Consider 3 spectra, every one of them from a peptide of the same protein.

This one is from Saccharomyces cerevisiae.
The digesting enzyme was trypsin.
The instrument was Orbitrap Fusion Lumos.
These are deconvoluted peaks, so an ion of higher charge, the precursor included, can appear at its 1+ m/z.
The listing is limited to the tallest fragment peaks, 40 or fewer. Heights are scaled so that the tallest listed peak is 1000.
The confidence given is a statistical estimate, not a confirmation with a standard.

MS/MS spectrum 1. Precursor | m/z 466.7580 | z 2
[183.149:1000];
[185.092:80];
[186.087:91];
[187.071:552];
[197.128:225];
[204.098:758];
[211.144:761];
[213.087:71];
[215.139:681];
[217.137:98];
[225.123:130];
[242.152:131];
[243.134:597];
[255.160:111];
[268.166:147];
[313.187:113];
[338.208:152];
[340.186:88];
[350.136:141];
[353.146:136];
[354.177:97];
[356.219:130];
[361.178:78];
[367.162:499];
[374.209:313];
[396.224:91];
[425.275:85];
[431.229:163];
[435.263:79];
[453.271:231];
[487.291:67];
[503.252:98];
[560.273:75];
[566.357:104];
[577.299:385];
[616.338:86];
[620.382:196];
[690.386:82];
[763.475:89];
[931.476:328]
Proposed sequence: ELLPIYGQ
Posterior probability: 0.99
Also possible: none found
Marked peaks: 183.149 = int(LP-CO) | 186.087 = y2-H2O | 187.071 = y2-NH3 | 204.098 = y2 | 211.144 = int(LP) | 215.139 = a2 | 225.123 = b2-H2O | 243.134 = b2 | 338.208 = b3-H2O | 350.136 = y3-NH3 | 356.219 = b3 | 367.162 = y3 | 374.209 = int(PIY) | 425.275 = a4 | 431.229 = int(PIYG) | 435.263 = b4-H2O | 453.271 = b4 | 487.291 = int(LPIY) | 560.273 = y5-NH3 | 566.357 = b5 | 577.299 = y5 | 690.386 = y6

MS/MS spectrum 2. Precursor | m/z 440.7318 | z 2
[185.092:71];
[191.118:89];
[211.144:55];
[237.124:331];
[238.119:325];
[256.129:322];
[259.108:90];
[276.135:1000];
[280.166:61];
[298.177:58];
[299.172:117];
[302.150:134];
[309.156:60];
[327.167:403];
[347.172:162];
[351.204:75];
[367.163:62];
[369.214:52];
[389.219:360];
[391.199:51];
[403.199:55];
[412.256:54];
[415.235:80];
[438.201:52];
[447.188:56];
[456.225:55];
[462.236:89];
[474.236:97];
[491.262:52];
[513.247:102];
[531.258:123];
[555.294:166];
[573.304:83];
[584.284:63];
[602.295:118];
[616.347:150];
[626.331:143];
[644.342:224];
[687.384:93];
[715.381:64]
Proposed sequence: FQLPSAAF
Posterior probability: 0.99
Also possible: none found
Marked peaks: 185.092 = int(PS) | 211.144 = int(LP) | 237.124 = y2 | 238.119 = int(PSA-H2O) | 256.129 = int(PSA) | 259.108 = b2-NH3 | 276.135 = b2 | 280.166 = int(LPS-H2O) | 298.177 = int(LPS) | 327.167 = int(PSAA) | 369.214 = int(LPSA) | 389.219 = b3 | 474.236 = y5-H2O | 555.294 = b5-H2O | 573.304 = b5 | 616.347 = a6 | 626.331 = b6-H2O | 644.342 = b6 | 687.384 = a7 | 715.381 = b7

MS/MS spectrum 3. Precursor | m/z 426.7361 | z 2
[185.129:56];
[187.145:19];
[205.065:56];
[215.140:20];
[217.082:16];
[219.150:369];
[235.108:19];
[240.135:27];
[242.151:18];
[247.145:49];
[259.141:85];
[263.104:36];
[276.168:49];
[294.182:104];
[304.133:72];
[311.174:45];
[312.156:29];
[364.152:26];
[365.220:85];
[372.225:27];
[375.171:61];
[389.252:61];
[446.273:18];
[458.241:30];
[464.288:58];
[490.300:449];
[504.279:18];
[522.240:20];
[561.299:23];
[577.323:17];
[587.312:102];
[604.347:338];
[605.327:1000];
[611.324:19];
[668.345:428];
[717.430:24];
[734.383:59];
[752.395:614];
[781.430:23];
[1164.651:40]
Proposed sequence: AIGM(ox)VAFK
Posterior probability: 0.99
Also possible: none found
Marked peaks: 185.129 = b2 | 242.151 = b3 | 276.168 = y2-H2O | 294.182 = y2 | 365.220 = y3 | 446.273 = y4-H2O | 464.288 = y4 | 604.347 = y6-CH4SO | 611.324 = y5 | 668.345 = y6 | 717.430 = y7-CH4SO | 781.430 = y7

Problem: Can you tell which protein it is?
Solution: Acetyl-CoA carboxylase (ACC1, Q00955).